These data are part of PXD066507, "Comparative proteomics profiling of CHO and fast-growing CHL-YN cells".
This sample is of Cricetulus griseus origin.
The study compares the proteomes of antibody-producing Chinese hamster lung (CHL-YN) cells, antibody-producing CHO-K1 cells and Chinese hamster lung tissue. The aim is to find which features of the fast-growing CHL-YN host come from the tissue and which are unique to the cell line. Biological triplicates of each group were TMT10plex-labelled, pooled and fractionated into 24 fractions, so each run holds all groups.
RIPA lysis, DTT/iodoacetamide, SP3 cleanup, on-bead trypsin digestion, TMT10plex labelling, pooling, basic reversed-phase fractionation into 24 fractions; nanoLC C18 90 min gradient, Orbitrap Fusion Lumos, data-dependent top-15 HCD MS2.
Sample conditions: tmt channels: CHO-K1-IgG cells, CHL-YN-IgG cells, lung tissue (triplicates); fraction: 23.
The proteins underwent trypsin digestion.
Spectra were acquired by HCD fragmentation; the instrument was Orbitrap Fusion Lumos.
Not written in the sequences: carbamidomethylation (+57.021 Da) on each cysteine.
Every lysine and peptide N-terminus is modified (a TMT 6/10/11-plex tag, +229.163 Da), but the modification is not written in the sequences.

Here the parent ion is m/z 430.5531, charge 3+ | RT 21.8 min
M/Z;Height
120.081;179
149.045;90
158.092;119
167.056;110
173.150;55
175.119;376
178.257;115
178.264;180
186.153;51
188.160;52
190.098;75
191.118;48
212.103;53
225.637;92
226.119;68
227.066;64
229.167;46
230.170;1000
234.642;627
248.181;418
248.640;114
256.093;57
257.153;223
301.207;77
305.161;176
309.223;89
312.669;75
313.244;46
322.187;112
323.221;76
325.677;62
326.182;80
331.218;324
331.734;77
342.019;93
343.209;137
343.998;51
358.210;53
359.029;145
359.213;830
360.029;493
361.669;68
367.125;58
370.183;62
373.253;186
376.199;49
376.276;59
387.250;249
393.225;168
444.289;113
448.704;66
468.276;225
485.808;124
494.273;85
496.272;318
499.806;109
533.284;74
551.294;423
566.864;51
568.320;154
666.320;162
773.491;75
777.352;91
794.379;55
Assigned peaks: 175.12 y1 | 322.19 y2 | 393.23 y3 | 494.27 y4 | 551.29 y5 | 666.32 y6 | 794.38 y7 | 359.21 b1 | 496.27 b2 | 248.64 b2++ | 312.67 b3++ | 370.18 b4++ | 158.09 y1-NH3 | 305.16 y2-NH3 | 376.20 y3-NH3 | 533.28 y5-H2O | 777.35 y7-NH3 | 361.67 b4-NH3++ | 331.22 a1 | 468.28 a2 | 120.08 Imm-F | 230.17 intact tag
Best hit: EHQDGTAFR
Match probability: 0.99
Other candidates: n/a
Modifications: only the fixed ones; Theoretical neutral mass: 1288.6363 Da; Precursor error: +0.9 ppm; Backbone bonds with an ion: 8 of 8; Measured neutral mass: 1288.637 Da; Residues the ladder does not order: none